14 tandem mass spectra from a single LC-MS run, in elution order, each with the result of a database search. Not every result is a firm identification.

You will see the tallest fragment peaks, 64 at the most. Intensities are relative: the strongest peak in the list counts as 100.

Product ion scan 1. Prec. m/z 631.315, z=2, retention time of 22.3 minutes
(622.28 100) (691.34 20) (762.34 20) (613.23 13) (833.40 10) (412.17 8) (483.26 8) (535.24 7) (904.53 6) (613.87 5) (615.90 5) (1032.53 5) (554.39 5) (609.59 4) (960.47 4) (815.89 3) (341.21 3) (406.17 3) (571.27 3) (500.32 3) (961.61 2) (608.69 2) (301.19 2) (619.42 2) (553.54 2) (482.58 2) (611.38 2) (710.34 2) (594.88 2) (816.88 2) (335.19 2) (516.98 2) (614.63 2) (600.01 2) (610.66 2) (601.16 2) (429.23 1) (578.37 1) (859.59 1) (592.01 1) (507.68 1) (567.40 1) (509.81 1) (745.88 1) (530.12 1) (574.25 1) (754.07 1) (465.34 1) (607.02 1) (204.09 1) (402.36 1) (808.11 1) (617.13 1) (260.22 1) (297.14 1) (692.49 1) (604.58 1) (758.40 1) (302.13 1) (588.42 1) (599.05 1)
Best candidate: QTQAAAGVEAM(cam)K - 50%; or QTQAAAGVEAMK(cam) - 20%
Same sequence; the site is what is uncertain.
Peak annotations for the first candidate: 341.21: b(3)-NH3+ | 406.17: y(3)+ | 412.17: b(4)-NH3+ | 483.26: b(5)-NH3+ | 500.32: b(5)+ | 535.24: y(4)+ | 554.39: b(6)-NH3+ | 571.27: b(6)+ | 611.38: b(7)-NH3+ | 622.28: precursor-H2O++ | 691.34: y(6)+ | 692.49: y(6)+ isotope | 710.34: b(8)-NH3+ | 762.34: y(7)+ | 833.40: y(8)+ | 904.53: y(9)+ | 1032.53: y(10)+

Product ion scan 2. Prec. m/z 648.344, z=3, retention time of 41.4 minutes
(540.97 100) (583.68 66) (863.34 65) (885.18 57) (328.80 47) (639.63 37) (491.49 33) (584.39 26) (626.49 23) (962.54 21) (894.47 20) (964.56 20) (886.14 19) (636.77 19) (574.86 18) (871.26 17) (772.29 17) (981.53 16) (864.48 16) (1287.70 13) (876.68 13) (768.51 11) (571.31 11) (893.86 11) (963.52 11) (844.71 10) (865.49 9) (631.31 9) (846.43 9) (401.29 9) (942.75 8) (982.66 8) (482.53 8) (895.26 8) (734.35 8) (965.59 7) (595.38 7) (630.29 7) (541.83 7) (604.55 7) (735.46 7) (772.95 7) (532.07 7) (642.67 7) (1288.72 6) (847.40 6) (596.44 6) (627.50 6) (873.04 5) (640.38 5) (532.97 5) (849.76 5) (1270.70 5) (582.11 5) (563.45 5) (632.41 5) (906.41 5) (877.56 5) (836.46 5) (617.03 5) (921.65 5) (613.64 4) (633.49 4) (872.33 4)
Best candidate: RVGGSNYQ(deam)VPVEVRPER - 85%; or RVGGSN(deam)YQVPVEVRPER - 10%
Same sequence; the site is what is uncertain.
Modifications: deamidation on Q8 | Chemical formula: C83H135N27O27 | Share of listed intensity explained: 54% | From protein: Small ribosomal subunit protein uS7 (rpsG, A6QEJ8) | Position in protein: 79-95
Peak annotations for the first candidate: 328.80: y(5)++ | 401.29: y(3)+ | 491.49: y(8)++ | 540.97: y(9)++ | 563.45: y(15)+++ | 571.31: b(6)+ | 734.35: b(7)+ | 768.51: y(6)-NH3+ | 772.29: b(14)++ | 844.71: y(15)++ | 846.43: b(8)-NH3+ | 847.40: b(8)-NH3+ isotope | 863.34: b(8)+ | 864.48: b(8)+ isotope | 885.18: b(16)++ | 893.86: y(16)++ | 962.54: b(9)+ | 963.52: b(9)+ isotope | 964.56: y(8)-NH3+ | 965.59: y(8)-NH3+ isotope | 981.53: y(8)+ | 982.66: y(8)+ isotope | 1287.70: b(12)+ | 1288.72: b(12)+ isotope

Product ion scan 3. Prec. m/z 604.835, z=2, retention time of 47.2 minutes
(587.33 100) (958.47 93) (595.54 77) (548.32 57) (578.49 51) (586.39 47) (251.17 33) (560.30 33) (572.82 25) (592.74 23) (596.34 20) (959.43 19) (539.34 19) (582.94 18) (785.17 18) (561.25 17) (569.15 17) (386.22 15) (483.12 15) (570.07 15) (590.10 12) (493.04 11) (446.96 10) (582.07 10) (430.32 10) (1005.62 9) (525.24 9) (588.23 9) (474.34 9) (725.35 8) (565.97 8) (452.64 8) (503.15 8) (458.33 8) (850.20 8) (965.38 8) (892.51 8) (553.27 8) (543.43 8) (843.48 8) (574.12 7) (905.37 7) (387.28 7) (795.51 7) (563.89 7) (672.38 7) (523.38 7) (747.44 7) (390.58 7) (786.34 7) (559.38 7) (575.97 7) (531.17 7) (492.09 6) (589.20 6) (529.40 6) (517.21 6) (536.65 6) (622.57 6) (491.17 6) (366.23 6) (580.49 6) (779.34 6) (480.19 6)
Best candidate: LHN(deam)ENAVLIGK - 98%
Modifications: deamidation on N3 | Chemical formula: C53H89N15O17 | Share of listed intensity explained: 33% | From protein: Glutamyl-tRNA(Gln) amidotransferase subunit A (gatA, A6QIC8) | Position in protein: 111-121
Peak annotations: 251.17: b(2)+ | 366.23: b(3)+ | 430.32: y(4)+ | 446.96: b(8)++ | 529.40: y(5)+ | 548.32: y(10)++ | 595.54: precursor-H2O++ | 779.34: b(7)+ | 843.48: y(8)+ | 892.51: b(8)+ | 958.47: y(9)+ | 959.43: y(9)+ isotope | 1005.62: b(9)+

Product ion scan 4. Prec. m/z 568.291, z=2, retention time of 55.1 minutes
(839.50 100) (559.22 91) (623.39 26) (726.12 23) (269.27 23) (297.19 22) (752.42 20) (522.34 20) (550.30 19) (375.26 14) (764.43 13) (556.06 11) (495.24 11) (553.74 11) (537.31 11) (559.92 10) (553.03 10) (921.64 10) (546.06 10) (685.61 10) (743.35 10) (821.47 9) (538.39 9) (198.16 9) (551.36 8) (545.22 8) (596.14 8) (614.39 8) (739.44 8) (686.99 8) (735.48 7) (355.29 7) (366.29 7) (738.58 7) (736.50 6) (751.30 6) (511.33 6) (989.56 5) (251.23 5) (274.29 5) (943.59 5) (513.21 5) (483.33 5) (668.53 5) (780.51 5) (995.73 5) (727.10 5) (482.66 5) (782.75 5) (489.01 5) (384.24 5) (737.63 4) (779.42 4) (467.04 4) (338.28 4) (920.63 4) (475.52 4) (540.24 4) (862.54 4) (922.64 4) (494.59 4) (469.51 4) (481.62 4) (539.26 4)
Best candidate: (+26)-GGGVSETFTVR - 80%
Peak annotations: 198.16: b(3)+ | 269.27: a(4)+ | 274.29: y(2)+ | 297.19: b(4)+ | 366.29: b(5)-H2O+ | 375.26: y(3)+ | 384.24: b(5)+ | 495.24: b(6)-H2O+ | 513.21: b(6)+ | 522.34: y(4)+ | 559.22: precursor-H2O++ | 614.39: b(7)+ | 623.39: y(5)+ | 735.48: y(6)-NH3+ | 743.35: b(8)-H2O+ | 752.42: y(6)+ | 821.47: y(7)-H2O+ | 839.50: y(7)+ | 862.54: b(9)+

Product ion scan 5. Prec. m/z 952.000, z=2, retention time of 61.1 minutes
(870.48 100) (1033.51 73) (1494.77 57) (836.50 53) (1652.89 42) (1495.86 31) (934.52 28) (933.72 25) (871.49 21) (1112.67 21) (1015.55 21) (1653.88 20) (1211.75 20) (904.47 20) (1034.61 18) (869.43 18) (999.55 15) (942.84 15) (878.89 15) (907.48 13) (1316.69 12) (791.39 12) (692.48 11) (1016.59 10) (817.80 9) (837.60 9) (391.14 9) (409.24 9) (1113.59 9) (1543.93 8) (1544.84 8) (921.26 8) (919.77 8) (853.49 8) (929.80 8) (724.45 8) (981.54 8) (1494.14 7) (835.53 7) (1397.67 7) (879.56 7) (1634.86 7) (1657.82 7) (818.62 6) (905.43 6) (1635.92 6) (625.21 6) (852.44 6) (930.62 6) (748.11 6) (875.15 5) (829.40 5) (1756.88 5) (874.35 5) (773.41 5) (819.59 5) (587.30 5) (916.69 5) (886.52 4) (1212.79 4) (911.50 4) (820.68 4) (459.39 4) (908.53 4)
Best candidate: HIGTPGEVLEPGQ(deam)QVNVK - 90%
Modifications: deamidation on Q13 | Chemical formula: C83H135N23O28 | Share of listed intensity explained: 71% | From protein: Small ribosomal subunit protein bS1 (rpsA, Q99U14) | Position in protein: 315-332
Peak annotations: 391.14: b(4)-H2O+ | 409.24: b(4)+ | 459.39: y(4)+ | 587.30: y(5)+ | 692.48: b(7)+ | 748.11: y(14)++ | 791.39: b(8)+ | 829.40: b(16)++ | 852.44: y(8)-H2O+ | 853.49: y(8)-NH3+ | 870.48: y(8)+ | 871.49: y(8)+ isotope | 878.89: b(17)++ | 886.52: b(9)-H2O+ | 904.47: b(9)+ | 905.43: b(9)+ isotope | 942.84: precursor-H2O++ | 981.54: y(9)-H2O+ | 999.55: y(9)+ | 1015.55: b(10)-H2O+ | 1016.59: b(10)-H2O+ isotope | 1033.51: b(10)+ | 1034.61: b(10)+ isotope | 1112.67: y(10)+ | 1113.59: y(10)+ isotope | 1211.75: y(11)+ | 1212.79: y(11)+ isotope | 1316.69: b(13)+ | 1397.67: y(13)+ | 1494.77: y(14)+ | 1495.86: y(14)+ isotope | 1543.93: b(15)+ | 1544.84: b(15)+ isotope | 1634.86: y(16)-H2O+ | 1652.89: y(16)+ | 1653.88: y(16)+ isotope | 1657.82: b(16)+ | 1756.88: b(17)+

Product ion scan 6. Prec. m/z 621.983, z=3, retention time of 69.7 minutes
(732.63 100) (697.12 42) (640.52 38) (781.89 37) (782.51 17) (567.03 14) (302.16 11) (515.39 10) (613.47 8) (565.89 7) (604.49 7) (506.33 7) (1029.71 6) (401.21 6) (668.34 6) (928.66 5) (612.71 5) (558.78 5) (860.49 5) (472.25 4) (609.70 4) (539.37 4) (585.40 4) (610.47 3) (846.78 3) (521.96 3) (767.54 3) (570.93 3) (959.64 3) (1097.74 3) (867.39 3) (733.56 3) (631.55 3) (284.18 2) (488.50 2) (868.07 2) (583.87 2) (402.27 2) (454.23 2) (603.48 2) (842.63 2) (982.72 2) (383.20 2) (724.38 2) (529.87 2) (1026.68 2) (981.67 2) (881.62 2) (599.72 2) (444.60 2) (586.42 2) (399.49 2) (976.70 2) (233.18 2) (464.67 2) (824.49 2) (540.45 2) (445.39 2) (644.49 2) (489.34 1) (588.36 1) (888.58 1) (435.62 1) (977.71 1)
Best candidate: no peptide assigned

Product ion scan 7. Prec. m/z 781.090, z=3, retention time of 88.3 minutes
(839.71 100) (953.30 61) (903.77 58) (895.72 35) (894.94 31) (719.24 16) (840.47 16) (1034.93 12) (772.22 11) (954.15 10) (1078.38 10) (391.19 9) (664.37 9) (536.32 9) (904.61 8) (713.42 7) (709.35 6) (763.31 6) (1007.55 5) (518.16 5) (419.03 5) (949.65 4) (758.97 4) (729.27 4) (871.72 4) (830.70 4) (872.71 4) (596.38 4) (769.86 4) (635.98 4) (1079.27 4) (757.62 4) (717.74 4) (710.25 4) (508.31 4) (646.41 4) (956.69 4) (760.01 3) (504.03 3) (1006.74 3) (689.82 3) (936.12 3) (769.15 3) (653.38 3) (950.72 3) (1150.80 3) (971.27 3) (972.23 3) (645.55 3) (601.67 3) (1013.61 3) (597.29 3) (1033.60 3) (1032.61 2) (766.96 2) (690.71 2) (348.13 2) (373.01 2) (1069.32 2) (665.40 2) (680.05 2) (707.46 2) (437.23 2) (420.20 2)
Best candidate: not identified

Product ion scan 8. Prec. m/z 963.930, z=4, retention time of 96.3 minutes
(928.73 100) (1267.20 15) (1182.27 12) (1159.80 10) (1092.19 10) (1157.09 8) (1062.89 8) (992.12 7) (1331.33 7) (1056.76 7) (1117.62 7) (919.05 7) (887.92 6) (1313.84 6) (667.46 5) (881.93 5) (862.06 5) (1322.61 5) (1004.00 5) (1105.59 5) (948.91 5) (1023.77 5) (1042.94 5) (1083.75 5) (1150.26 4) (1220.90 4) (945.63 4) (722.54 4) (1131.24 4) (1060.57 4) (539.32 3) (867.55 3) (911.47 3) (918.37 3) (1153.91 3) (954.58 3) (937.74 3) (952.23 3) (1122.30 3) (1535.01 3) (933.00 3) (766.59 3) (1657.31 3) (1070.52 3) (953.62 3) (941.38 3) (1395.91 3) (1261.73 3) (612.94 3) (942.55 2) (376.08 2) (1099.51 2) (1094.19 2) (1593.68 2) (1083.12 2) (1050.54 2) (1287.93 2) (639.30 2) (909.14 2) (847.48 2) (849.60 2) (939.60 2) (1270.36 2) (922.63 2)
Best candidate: HQYGHAFYDSASDQDIFTVEQVDSDETVQYTQK with an M+1 precursor - 70%; or HQYGHAFYDSASDQ(deam)DIFTVEQVDSDETVQYTQK - 10%
Peak annotations for the first candidate: 539.32: y(4)+ | 667.46: y(5)+ | 766.59: y(6)+ | 849.60: y(7)-H2O+ | 867.55: y(7)+ | 992.12: b(17)++ | 1092.19: b(19)++ | 1159.80: b(30)+++ | 1270.36: b(22)++ | 1313.84: y(11)+ | 1657.31: b(29)++

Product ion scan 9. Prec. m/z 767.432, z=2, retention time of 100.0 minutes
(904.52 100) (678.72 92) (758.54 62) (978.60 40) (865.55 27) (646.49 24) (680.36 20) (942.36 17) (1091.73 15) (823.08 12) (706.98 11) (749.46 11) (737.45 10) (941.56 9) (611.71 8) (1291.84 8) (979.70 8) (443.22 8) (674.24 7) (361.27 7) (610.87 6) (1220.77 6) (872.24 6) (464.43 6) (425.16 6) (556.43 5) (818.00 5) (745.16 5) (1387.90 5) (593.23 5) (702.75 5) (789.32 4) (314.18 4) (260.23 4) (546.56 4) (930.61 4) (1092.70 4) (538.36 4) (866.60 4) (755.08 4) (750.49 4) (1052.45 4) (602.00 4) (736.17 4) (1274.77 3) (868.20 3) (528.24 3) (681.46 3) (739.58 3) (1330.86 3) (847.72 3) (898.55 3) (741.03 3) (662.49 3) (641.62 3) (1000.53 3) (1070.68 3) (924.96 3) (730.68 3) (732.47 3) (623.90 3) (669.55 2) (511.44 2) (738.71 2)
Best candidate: EIAEILK(cam)SEGFIK - 75%
Peak annotations: 260.23: y(2)+ | 314.18: b(3)+ | 443.22: b(4)+ | 464.43: y(4)+ | 538.36: b(5)-H2O+ | 546.56: y(9)++ | 556.43: b(5)+ | 610.87: y(10)++ | 646.49: y(11)++ | 662.49: y(6)-H2O+ | 669.55: b(6)+ | 680.36: y(6)+ | 681.46: y(6)+ isotope | 758.54: precursor-H2O++ | 865.55: y(7)+ | 866.60: y(7)+ isotope | 941.56: b(8)+ | 978.60: y(8)+ | 979.70: y(8)+ isotope | 1070.68: b(9)+ | 1091.73: y(9)+ | 1092.70: y(9)+ isotope | 1220.77: y(10)+ | 1291.84: y(11)+

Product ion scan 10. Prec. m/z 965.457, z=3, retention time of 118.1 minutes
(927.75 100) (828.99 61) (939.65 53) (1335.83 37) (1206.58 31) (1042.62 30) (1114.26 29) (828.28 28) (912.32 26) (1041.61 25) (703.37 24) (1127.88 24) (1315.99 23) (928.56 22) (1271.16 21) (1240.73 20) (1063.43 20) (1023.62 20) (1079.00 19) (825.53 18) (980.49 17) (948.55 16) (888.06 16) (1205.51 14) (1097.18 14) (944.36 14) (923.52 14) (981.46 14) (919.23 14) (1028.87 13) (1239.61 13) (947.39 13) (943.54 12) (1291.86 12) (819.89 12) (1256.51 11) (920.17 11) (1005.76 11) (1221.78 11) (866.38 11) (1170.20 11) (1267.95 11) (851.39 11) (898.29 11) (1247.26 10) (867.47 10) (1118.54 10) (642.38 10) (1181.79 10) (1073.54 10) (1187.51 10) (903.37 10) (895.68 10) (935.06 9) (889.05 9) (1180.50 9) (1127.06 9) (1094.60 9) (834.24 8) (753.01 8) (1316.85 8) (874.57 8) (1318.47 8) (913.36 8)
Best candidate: DVVATGVQN(deam)GVPTPGFSSSINYYDSYR - 75%
Peak annotations: 642.38: b(7)+ | 703.37: y(5)+ | 866.38: y(6)+ | 927.75: y(16)++ | 980.49: y(7)+ | 981.46: y(7)+ isotope | 1005.76: y(18)++ | 1023.62: b(11)-H2O+ | 1041.61: b(11)+ | 1127.06: y(20)++ | 1180.50: y(9)+ | 1239.61: b(13)+

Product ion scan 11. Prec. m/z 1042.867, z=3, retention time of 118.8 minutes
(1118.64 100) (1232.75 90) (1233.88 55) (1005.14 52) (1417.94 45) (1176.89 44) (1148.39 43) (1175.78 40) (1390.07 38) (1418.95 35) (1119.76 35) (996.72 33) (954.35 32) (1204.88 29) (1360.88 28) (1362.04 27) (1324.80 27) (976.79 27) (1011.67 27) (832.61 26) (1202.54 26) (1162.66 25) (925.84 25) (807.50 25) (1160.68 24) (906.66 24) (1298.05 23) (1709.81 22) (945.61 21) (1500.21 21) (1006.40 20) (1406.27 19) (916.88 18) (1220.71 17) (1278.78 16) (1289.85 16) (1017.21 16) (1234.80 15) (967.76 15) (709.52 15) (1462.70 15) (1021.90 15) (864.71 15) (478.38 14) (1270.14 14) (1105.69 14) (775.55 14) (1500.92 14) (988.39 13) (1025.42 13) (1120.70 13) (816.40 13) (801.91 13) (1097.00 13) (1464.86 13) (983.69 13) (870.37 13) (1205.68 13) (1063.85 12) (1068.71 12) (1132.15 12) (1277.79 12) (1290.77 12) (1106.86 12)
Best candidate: KYLQEIC(cam)AVDQDFVK(cam)NPDVTVEAFLK - 60%; or KYLQEIC(cam)AVDQDFVKNPD(cam)VTVEAFLK - 10%
Same sequence; the site is what is uncertain.
Peak annotations for the first candidate: 478.38: y(4)+ | 709.52: y(12)++ | 775.55: b(6)+ | 807.50: y(7)+ | 832.61: y(14)++ | 906.66: y(8)+ | 954.35: y(16)++ | 1005.14: b(16)++ | 1006.40: b(8)+ | 1011.67: y(17)++ | 1097.00: y(19)++ | 1105.69: b(9)+ | 1106.86: b(9)+ isotope | 1118.64: y(10)+ | 1119.76: y(10)+ isotope | 1160.68: b(19)++ | 1176.89: y(20)++ | 1220.71: b(10)+ | 1232.75: y(11)+ | 1233.88: y(11)+ isotope | 1298.05: y(22)++ | 1360.88: b(23)++ | 1417.94: y(12)+ | 1418.95: y(12)+ isotope | 1500.21: y(25)++ | 1709.81: b(14)+

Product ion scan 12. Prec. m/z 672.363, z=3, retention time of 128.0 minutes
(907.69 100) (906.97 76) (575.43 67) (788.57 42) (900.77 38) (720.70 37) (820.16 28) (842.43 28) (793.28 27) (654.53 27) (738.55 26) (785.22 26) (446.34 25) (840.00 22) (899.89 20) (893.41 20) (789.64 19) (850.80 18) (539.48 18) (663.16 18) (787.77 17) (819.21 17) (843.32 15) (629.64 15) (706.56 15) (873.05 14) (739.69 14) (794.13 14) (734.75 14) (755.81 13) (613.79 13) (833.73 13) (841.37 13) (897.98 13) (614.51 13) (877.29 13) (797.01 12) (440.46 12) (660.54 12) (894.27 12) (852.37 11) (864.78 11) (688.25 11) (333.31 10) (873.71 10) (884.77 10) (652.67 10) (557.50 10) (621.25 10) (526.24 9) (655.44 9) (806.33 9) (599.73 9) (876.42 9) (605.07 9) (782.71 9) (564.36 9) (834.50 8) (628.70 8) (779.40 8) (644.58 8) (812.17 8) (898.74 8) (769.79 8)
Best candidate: KVLVVTENEDVNVELSAR with an M+1 precursor - 45%; or KVLVVTEN(deam)EDVNVELSAR - 25%; or KVLVVTENEDVN(deam)VELSAR - 20%
From protein: Large ribosomal subunit protein uL4 (rplD, A6QJ91) | Position in protein: 151-168
Peak annotations for the first candidate: 333.31: y(3)+ | 440.46: b(4)+ | 446.34: y(4)+ | 539.48: b(5)+ | 564.36: b(10)++ | 575.43: y(5)+ | 688.25: y(12)++ | 720.70: b(13)++ | 738.55: y(13)++ | 785.22: b(14)++ | 788.57: y(7)+ | 789.64: y(7)+ isotope

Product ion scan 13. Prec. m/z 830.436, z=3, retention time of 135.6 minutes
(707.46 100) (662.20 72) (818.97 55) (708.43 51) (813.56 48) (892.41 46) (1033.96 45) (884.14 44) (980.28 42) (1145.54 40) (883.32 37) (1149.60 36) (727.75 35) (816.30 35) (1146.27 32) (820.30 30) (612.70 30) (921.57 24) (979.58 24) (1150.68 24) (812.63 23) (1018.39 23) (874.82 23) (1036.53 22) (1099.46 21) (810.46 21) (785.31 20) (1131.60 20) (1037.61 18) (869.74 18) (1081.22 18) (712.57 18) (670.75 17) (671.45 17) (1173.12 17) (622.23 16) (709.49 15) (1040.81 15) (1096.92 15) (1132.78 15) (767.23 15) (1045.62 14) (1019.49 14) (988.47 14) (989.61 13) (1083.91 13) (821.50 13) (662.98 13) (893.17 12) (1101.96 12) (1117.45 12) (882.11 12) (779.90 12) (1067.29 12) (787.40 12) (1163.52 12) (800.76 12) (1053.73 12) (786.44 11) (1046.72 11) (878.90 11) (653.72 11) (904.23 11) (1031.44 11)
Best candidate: (cam)-AKQDVIELEGTVLDTLPNAMFK - 15%; or AK(cam)QDVIELEGTVLDTLPNAMFK - 5%; or AKQD(cam)VIELEGTVLDTLPNAMFK - 5%
Same sequence; the site is what is uncertain.
Peak annotations for the first candidate: 707.46: y(6)+ | 708.43: y(6)+ isotope | 727.75: b(13)++ | 820.30: y(7)+ | 821.50: y(7)+ isotope | 892.41: b(16)++ | 921.57: y(8)+ | 1036.53: y(9)+ | 1149.60: y(10)+ | 1150.68: y(10)+ isotope

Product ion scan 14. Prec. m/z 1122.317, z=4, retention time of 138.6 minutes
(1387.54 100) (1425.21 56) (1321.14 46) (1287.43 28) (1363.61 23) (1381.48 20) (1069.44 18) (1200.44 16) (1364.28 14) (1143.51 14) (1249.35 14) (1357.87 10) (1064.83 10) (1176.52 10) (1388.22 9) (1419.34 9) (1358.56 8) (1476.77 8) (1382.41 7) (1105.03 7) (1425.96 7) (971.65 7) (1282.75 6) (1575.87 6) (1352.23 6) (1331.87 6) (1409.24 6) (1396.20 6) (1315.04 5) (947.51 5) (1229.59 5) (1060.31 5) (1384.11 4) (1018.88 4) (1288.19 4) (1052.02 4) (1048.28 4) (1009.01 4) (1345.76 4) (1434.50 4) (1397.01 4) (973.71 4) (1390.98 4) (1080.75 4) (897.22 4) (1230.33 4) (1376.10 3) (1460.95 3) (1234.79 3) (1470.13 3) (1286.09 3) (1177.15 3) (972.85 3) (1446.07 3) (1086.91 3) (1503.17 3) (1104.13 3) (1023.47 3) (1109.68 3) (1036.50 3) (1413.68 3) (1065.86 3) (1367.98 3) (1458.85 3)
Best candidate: NVIAQTNFAVSTSETRPVLTGVNWLIQENELIC(cam)TATDSHR with an M+1 precursor - 35%; or NVIAQTNFAVSTSETRPVLTGVNWLIQEN(deam)ELIC(cam)TATDSHR - 25%; or NVIAQTNFAVSTSETRPVLTGVN(deam)WLIQENELIC(cam)TATDSHR - 10%; or NVIAQTNFAVSTSETRPVLTGVNWLIQ(deam)ENELIC(cam)TATDSHR - 10%
From protein: Beta sliding clamp (dnaN, P0A024) | Position in protein: 145-184
Peak annotations for the first candidate: 947.51: y(8)+ | 1143.51: b(22)++ or y(30)+++ | 1176.52: y(31)+++ | 1249.35: y(33)+++ | 1321.14: y(35)+++ | 1363.61: y(36)+++ | 1425.21: y(38)+++

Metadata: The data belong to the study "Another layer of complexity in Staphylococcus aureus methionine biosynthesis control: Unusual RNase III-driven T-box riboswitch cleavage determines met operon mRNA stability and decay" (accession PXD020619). Species sampled: Staphylococcus aureus subsp. aureus str. Newman. Recorded for this sample: strain: Newman; material: cells; medium: chemically defined medium without methionine; treatment: methionine addition after methionine deprivation; dose: 10 mM methionine; time: 240 min after methionine addition; method: Orbitrap Elite, label-free. Proteolysis was carried out with trypsin. Fragmentation: CID. Fragment tolerance: 0.5 m/z.